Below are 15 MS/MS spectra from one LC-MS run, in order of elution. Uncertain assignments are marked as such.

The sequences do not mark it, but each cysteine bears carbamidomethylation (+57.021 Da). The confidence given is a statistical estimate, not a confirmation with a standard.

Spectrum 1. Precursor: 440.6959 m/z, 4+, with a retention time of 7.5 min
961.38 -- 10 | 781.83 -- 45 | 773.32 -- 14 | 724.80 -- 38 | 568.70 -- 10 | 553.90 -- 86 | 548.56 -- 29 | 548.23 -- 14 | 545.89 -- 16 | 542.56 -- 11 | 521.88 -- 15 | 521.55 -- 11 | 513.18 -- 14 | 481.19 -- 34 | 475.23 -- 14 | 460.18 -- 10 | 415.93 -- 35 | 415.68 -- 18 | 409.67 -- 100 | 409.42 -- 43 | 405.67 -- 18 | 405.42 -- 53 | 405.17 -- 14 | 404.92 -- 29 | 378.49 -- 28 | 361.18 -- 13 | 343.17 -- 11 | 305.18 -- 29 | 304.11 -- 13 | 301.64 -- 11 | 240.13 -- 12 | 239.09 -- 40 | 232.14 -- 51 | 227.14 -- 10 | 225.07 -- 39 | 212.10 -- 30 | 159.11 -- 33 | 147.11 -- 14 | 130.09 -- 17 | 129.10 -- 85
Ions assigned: 147.11 is y1+, 305.18 is y3+, 301.64 is y5++, 481.19 is y8++, 724.80 is y12++, 781.83 is y13++, 521.55 is y13+++, 553.90 is y14+++, 415.68 is y14++++, 129.10 is y1-H2O+, 130.09 is y1-NH3+, 773.32 is y13-NH3++, 415.93 is y14++++ M+1, 521.88 is y13+++ M+1
Best hit: VPNTEKEDEDCHGTK isolated at M+1 - 99%
PTMs: only the fixed ones | Calculated mass: 1757.7526 Da | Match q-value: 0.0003

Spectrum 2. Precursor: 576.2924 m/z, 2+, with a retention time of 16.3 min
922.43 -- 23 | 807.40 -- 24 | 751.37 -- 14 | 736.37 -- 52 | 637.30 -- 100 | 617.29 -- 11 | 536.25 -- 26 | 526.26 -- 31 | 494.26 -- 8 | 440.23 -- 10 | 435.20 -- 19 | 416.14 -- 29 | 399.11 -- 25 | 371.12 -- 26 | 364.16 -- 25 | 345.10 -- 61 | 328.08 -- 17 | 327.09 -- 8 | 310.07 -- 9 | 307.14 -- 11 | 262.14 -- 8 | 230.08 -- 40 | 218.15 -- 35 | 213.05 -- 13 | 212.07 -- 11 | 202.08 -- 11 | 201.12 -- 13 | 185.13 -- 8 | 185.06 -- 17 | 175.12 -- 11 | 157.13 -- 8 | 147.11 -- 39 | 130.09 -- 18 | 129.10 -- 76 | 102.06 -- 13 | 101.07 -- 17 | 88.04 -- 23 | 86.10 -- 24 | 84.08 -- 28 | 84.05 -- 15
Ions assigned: 147.11 is y1+, 218.15 is y2+, 494.26 is y4+, 751.37 is y6+, 440.23 is y7++, 526.26 is y9++, 130.09 is y1-NH3+, 201.12 is y2-NH3+, 129.10 is a2+, 84.05 is E-H2O immonium, 84.08 is K-NH3 immonium, 88.04 is D immonium, 101.07 is Q immonium, 102.06 is E immonium
Best hit: VGDKEQFEAK isolated at M+1 - 99%
PTMs: none | Calculated mass: 1149.5666 Da | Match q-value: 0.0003

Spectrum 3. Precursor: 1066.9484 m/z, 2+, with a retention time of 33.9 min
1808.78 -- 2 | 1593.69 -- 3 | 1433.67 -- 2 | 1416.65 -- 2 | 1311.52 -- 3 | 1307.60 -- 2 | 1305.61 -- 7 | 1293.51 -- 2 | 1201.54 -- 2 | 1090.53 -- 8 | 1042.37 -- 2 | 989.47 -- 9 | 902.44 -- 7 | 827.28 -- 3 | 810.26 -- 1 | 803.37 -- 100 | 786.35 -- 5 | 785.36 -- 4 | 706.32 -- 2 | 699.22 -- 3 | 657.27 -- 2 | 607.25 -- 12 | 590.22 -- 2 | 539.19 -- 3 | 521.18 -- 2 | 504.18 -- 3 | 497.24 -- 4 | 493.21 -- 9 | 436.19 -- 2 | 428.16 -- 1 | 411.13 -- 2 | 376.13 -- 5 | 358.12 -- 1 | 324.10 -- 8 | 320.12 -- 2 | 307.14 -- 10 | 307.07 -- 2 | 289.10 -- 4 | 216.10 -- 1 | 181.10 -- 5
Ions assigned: 307.14 is y2+, 436.19 is y3+, 493.21 is y4+, 607.25 is y5+, 706.32 is y6+, 803.37 is y7+, 902.44 is y8+, 989.47 is y9+, 1090.53 is y10+, 1305.61 is y12+, 1433.67 is y13+, 1593.69 is y14+, 1808.78 is y16+, 324.10 is b2+, 411.13 is b3+, 539.19 is b4+, 699.22 is b5+, 827.28 is b6+, 1042.37 is b8+, 590.22 is y5-NH3+, 785.36 is y7-H2O+, 1201.54 is y11-NH3+, 1416.65 is y13-NH3+, 521.18 is b4-H2O+, 810.26 is b6-NH3+, 216.10 is internal SQ, 289.10 is internal QC, 358.12 is internal CSQ-H2O, 376.13 is internal CSQ, 497.24 is internal PVNGE, 504.18 is internal SQCQ, 657.27 is internal PVNGEC
Best hit: YCSQCQSQTSVPVNGECK isolated at M+1 - 99%
PTMs: only the fixed ones | Calculated mass: 2130.8769 Da | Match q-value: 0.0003

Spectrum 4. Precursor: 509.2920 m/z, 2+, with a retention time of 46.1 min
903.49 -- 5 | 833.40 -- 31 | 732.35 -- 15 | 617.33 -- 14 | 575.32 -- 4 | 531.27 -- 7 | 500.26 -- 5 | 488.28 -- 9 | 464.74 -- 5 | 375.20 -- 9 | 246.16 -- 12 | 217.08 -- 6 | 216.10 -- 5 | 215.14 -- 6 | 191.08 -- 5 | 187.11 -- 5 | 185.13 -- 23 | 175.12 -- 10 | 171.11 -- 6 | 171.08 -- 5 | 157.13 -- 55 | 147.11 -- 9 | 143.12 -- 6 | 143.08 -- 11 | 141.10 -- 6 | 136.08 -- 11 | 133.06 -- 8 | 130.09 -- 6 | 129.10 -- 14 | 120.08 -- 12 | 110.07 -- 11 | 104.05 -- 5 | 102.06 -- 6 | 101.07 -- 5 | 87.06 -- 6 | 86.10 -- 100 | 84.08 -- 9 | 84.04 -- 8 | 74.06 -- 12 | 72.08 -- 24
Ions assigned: 175.12 is y1+, 575.32 is y5+, 903.49 is y9+, 171.11 is b2+, 143.12 is a2+, 216.10 is internal GGT, 74.06 is T immonium, 84.04 is E-H2O immonium, 86.10 is L/I immonium, 102.06 is E immonium
Best hit: IGGTITGELR isolated at M+1 - 60%; alternatively LASLTNEIR isolated at M+1 - 5%

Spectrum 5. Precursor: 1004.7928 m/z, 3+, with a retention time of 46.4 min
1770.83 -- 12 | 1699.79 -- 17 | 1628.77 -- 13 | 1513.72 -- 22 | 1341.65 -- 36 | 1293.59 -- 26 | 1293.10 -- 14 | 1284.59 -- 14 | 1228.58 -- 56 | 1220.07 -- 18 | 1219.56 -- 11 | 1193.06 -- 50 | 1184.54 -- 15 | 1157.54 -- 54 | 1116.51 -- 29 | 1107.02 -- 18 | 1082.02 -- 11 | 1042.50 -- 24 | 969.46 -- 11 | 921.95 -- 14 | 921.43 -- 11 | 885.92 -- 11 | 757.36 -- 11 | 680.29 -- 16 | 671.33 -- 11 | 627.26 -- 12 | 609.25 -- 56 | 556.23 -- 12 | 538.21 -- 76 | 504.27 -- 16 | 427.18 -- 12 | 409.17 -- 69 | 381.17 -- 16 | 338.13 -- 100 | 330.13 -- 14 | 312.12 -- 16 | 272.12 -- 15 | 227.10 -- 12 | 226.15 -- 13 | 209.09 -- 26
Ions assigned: 504.27 is y4+, 1116.51 is y9+, 1341.65 is y11+, 671.33 is y11++, 1513.72 is y13+, 757.36 is y13++, 1628.77 is y14+, 1699.79 is y15+, 1770.83 is y16+, 885.92 is y16++, 921.43 is y17++, 1042.50 is y19++, 1107.02 is y20++, 1157.54 is y21++, 1193.06 is y22++, 1228.58 is y23++, 1293.10 is y24++, 227.10 is b2+, 427.18 is b4+, 556.23 is b5+, 627.26 is b6+, 1184.54 is y22-NH3++, 1219.56 is y23-H2O++, 1220.07 is y23-NH3++, 1284.59 is y24-NH3++, 209.09 is b2-H2O+, 338.13 is b3-H2O+, 409.17 is b4-H2O+, 538.21 is b5-H2O+, 609.25 is b6-H2O+, 680.29 is b7-H2O+, 226.15 is internal PK, 272.12 is internal AEA, 312.12 is internal EAE-H2O, 330.13 is internal EAE, 1293.59 is y24++ M+1
Best hit: EPEAEAATENQAAADTAPKPEQEEKVEE isolated at M+1 - 99%
PTMs: none | Calculated mass: 3010.3527 Da | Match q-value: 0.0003

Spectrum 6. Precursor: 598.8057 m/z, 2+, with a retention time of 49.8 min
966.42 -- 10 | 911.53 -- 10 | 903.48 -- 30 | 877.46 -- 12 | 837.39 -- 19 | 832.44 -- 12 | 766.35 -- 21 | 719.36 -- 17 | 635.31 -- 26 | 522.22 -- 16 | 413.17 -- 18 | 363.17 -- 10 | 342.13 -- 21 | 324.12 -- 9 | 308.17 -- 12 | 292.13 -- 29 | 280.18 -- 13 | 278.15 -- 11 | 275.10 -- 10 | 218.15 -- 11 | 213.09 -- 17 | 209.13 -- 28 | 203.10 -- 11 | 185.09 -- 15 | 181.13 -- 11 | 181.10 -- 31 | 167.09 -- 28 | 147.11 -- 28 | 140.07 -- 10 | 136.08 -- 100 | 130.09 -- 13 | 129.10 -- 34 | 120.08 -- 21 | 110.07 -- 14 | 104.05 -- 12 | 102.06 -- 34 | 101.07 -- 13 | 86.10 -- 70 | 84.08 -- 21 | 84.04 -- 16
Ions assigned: 147.11 is y1+, 719.36 is y7+, 832.44 is y8+, 903.48 is y9+, 292.13 is b2+, 363.17 is b3+, 129.10 is y1-H2O+, 130.09 is y1-NH3+, 275.10 is b2-NH3+, 84.04 is E-H2O immonium, 84.08 is K-NH3 immonium, 86.10 is L/I immonium, 101.07 is Q immonium, 102.06 is E immonium, 136.08 is Y immonium
Best hit: YQAISELAGDK isolated at M+2 - 80%

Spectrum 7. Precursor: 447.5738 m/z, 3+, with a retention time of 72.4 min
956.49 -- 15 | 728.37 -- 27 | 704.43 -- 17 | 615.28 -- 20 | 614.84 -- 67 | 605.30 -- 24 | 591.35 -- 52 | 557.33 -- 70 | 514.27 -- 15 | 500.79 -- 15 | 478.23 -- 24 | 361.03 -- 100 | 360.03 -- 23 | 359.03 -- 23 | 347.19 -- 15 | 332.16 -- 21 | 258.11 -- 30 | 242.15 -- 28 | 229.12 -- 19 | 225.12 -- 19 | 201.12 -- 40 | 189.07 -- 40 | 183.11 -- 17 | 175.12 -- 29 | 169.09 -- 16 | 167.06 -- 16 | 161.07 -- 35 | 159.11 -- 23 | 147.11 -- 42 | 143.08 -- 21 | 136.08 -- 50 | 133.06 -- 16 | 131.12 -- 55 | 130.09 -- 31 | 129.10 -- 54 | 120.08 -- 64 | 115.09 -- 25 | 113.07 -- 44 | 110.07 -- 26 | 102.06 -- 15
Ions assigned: 147.11 is y1+, 347.19 is y3+, 478.23 is y4+, 728.37 is y6+, 956.49 is y8+, 514.27 is y9++, 242.15 is b2+, 129.10 is y1-H2O+, 130.09 is y1-NH3+, 605.30 is y11-NH3++, 225.12 is b2-NH3+, 258.11 is internal AAD, 102.06 is E immonium, 110.07 is H immonium
Best hit: LQAADLLHMAEK isolated at M+1 - 99%
PTMs: none | Calculated mass: 1338.6966 Da | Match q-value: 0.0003

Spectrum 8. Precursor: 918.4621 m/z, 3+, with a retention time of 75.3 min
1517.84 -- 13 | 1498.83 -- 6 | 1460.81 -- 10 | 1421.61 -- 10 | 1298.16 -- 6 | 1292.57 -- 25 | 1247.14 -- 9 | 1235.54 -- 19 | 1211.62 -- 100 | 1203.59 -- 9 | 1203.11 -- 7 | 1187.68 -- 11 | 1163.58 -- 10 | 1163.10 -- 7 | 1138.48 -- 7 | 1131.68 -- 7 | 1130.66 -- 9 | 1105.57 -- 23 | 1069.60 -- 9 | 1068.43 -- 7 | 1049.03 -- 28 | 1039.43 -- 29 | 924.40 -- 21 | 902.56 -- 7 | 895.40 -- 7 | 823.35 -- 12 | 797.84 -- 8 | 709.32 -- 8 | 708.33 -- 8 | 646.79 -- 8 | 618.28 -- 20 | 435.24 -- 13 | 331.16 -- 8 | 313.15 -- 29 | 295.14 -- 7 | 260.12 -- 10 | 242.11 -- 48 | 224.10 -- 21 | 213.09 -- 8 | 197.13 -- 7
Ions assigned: 435.24 is y3+, 709.32 is y5+, 823.35 is y6+, 924.40 is y7+, 1039.43 is y8+, 1235.54 is y10+, 618.28 is y10++, 1292.57 is y11+, 646.79 is y11++, 1421.61 is y12+, 1049.03 is y18++, 1105.57 is y19++, 1163.10 is y20++, 1211.62 is y21++, 1247.14 is y22++, 260.12 is b3+, 331.16 is b4+, 1460.81 is b14+, 1517.84 is b15+, 1203.11 is y21-NH3++, 242.11 is b3-H2O+, 313.15 is b4-H2O+, 197.13 is internal PV, 213.09 is internal PD
Best hit: ASTAPDIPRPLIVEGPVDTNCNPYR isolated at M+1 - 99%
PTMs: only the fixed ones | Calculated mass: 2751.3650 Da | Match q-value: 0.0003

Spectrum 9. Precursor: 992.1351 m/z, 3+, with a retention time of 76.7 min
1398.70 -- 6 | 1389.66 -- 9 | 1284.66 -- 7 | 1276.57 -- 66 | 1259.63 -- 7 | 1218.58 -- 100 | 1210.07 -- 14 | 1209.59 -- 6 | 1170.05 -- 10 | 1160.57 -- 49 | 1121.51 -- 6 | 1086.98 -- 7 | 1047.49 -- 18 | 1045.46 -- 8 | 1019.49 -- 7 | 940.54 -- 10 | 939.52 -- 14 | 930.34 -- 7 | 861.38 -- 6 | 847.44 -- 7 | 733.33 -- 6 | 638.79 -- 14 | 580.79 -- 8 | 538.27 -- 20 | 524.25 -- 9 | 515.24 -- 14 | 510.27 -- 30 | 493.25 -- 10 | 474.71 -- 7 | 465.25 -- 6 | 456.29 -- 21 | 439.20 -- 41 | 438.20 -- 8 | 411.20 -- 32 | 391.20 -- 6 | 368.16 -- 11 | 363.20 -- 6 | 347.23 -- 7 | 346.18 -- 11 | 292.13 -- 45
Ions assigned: 347.23 is y3+, 847.44 is y7+, 1019.49 is y9+, 1276.57 is y11+, 638.79 is y11++, 1389.66 is y12+, 1121.51 is y21++, 1170.05 is y22++, 1218.58 is y23++, 292.13 is b3+, 439.20 is b4+, 538.27 is b5+, 1209.59 is y23-H2O++, 1210.07 is y23-NH3++, 411.20 is a4+, 510.27 is a5+, 368.16 is internal GYF, 438.20 is internal PPGAD
Best hit: AGYFVPPGADASHQSVIPCGDEEEITVK isolated at M+1 - 90%
PTMs: only the fixed ones | Calculated mass: 2972.3862 Da | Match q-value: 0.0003

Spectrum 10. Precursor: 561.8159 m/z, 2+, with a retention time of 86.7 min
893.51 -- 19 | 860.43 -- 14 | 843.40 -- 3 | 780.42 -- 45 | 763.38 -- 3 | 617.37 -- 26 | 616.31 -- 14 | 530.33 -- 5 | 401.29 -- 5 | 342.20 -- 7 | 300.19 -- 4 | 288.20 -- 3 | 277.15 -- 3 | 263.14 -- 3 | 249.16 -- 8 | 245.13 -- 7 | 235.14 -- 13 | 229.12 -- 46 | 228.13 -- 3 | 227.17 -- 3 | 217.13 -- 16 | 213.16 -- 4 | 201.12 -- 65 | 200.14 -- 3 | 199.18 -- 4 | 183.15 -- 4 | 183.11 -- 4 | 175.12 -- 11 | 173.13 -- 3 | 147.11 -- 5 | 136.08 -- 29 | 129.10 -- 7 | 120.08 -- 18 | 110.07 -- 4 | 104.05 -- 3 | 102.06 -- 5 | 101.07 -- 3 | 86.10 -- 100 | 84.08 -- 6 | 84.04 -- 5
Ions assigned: 175.12 is y1+, 288.20 is y2+, 401.29 is y3+, 530.33 is y4+, 617.37 is y5+, 780.42 is y6+, 893.51 is y7+, 229.12 is b2+, 342.20 is b3+, 201.12 is a2+, 199.18 is internal LL-CO, 227.17 is internal LL, 249.16 is internal LY-CO, 277.15 is internal LY, 84.04 is E-H2O immonium, 86.10 is L/I immonium, 102.06 is E immonium, 136.08 is Y immonium
Best hit: DLLYSEILR isolated at M+1 - 99%
PTMs: none | Calculated mass: 1120.6128 Da | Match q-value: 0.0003

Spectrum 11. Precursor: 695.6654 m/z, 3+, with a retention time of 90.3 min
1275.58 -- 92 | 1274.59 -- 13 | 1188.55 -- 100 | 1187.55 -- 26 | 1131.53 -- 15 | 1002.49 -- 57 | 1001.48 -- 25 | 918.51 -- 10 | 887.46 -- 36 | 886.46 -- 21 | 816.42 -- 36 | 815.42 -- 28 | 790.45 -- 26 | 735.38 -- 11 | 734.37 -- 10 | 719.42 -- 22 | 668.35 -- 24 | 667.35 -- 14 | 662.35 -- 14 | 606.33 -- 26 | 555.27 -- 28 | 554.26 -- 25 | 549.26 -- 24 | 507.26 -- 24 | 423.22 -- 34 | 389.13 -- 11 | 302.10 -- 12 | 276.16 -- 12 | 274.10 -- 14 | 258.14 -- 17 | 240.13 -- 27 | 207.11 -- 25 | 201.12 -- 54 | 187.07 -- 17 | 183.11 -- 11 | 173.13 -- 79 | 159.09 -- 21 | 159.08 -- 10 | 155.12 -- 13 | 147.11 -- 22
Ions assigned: 147.11 is y1+, 507.26 is y4+, 606.33 is y5+, 719.42 is y6+, 790.45 is y7+, 918.51 is y8+, 207.11 is a2+
Best hit: SFDNGVVCASEQAIVCVTK isolated at M+1 - 90%
PTMs: only the fixed ones | Calculated mass: 2082.9714 Da | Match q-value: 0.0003

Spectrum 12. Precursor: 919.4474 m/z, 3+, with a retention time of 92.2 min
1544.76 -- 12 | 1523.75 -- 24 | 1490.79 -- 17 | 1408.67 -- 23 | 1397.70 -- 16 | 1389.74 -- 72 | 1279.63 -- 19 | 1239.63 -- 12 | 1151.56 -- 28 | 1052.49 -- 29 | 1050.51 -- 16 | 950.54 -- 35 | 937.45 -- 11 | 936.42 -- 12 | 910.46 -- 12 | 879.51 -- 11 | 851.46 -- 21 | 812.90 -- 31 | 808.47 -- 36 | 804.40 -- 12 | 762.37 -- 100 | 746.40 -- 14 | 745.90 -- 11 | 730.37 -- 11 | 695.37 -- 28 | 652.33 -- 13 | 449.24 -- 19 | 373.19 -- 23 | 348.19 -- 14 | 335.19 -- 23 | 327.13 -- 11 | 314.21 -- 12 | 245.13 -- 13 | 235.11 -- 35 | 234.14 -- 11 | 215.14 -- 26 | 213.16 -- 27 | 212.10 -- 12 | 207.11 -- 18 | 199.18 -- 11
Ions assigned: 808.47 is y7+, 879.51 is y8+, 950.54 is y9+, 1239.63 is y11+, 1397.70 is y13+, 1544.76 is y14+
Best hit: SVTSGSDLYSTLFSACEAAPNLTVHK isolated at M+1 - 60%

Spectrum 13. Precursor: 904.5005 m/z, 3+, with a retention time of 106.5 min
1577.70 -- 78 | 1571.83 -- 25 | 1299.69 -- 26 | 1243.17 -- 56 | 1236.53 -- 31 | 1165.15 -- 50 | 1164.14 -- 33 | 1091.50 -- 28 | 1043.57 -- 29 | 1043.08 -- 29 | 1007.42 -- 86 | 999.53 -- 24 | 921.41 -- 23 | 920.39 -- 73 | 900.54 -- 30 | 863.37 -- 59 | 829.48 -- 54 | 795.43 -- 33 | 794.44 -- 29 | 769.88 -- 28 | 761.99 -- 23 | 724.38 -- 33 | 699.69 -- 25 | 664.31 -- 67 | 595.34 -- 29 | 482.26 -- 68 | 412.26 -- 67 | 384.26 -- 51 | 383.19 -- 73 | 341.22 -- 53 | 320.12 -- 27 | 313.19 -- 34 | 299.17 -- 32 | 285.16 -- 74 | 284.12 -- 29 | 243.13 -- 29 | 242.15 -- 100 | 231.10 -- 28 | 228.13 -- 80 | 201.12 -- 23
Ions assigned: 829.48 is y8+, 1571.83 is y14+, 1043.08 is y19++, 1164.14 is y21++, 228.13 is b2+, 285.16 is b3+
Best hit: INGVEISTVLLEKDEQIAGLQEALK isolated at M+1 - 90%
PTMs: none | Calculated mass: 2709.4800 Da | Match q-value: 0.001

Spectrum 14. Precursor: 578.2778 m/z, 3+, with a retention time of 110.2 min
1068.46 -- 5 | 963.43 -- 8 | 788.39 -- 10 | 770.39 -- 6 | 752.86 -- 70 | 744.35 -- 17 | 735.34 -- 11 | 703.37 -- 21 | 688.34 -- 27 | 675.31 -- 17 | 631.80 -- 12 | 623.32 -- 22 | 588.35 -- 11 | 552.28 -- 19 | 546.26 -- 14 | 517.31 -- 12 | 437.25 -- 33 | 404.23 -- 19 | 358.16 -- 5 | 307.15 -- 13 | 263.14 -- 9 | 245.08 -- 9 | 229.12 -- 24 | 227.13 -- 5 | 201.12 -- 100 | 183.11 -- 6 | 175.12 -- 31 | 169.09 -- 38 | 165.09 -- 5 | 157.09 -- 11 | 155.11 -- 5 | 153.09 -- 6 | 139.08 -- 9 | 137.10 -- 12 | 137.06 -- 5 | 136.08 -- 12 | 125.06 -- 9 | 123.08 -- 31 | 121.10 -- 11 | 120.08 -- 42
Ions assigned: 175.12 is y1+, 437.25 is y3+, 552.28 is y4+, 623.32 is y5+, 770.39 is y6+, 631.80 is y10++, 688.34 is y11++, 752.86 is y12++, 229.12 is b2+, 358.16 is b3+, 963.43 is b8+, 744.35 is y12-NH3++, 201.12 is a2+, 263.14 is internal YV, 120.08 is F immonium, 136.08 is Y immonium
Best hit: DLELNLNEFADYVR + a sodium ion in place of a proton (+21.982 Da) (site open) - 90%

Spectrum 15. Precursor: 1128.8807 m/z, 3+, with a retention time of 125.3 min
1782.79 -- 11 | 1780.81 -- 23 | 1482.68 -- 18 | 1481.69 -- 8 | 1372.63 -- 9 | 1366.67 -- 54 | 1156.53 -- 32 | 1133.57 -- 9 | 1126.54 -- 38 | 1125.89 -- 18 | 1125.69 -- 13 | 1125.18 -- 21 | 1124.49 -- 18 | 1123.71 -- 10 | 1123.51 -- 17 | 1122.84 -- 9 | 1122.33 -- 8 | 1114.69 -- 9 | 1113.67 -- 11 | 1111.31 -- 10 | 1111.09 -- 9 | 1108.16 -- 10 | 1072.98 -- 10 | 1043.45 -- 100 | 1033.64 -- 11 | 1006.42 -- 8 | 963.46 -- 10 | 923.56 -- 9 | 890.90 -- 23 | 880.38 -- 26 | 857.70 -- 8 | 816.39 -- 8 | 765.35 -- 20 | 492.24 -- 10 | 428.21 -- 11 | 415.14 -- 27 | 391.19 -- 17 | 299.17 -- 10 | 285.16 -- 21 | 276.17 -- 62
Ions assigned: 391.19 is y3+, 492.24 is y4+, 765.35 is y6+, 880.38 is y7+, 1043.45 is y8+, 1156.53 is y9+, 1366.67 is y11+, 1481.69 is y12+, 1780.81 is y15+, 890.90 is y15++, 285.16 is b3+, 816.39 is b8+, 963.46 is b9+, 1133.57 is b11+, 1122.84 is prec-NH3+++, 415.14 is internal PSDD, 1482.68 is y12+ M+1
Best hit: AVNIETGMFGIISGVNPSDDPLIYDCLTSER isolated at M+1 - 90%
PTMs: only the fixed ones | Calculated mass: 3382.6061 Da | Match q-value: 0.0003

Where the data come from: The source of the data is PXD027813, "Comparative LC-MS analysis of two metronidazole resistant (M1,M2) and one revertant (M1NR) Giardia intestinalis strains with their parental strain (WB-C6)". Material from Giardia lamblia ATCC 50803 was analysed. Sample details: material: trophozoite cells; medium: TYI-S-33; strain: WB-C6; genotype: parental, metronidazole sensitive. Digested with trypsin. Setup: Q Exactive Plus, HCD.